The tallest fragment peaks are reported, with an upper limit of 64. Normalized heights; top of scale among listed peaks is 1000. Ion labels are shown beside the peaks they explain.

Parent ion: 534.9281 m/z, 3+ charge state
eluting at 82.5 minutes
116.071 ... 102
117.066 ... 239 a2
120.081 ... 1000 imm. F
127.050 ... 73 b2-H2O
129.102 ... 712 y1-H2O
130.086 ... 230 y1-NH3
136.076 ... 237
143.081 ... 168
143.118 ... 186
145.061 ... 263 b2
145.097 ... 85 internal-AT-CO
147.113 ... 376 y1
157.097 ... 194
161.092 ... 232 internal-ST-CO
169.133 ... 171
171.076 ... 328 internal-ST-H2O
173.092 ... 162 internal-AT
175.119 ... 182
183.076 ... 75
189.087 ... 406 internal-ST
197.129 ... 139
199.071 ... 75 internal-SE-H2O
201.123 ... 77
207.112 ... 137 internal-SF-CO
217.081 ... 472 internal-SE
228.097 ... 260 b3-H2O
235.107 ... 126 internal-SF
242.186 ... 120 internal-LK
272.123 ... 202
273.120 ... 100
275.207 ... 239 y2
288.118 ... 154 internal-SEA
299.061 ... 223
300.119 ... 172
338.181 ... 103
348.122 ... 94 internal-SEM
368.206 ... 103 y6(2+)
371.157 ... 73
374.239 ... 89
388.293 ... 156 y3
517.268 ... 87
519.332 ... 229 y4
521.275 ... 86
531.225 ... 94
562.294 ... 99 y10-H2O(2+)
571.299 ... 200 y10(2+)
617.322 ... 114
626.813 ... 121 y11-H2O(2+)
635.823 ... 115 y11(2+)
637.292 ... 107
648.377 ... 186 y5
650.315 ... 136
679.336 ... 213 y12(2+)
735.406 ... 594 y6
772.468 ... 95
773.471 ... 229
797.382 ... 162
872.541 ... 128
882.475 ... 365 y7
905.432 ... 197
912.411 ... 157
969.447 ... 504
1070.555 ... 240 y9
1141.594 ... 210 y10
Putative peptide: GSTSEATSFSEMLKK
Probability correct: 0.99
Modifications: none; Formula: C67H111N17O26S; Calculated mass: 1601.7607 Da; Bond coverage: 12 of 14

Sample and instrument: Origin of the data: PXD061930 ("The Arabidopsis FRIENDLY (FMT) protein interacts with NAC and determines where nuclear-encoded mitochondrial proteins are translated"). The biological source of the sample is Arabidopsis thaliana. Sample conditions: material: seedlings; time: 8 days growth, 6 h biotin labelling; medium: liquid medium; extract: streptavidin-purified biotinylated proteins, on-bead trypsin digest. Enzymatic digestion was performed using trypsin. Mass spectrometer used: Q Exactive Plus.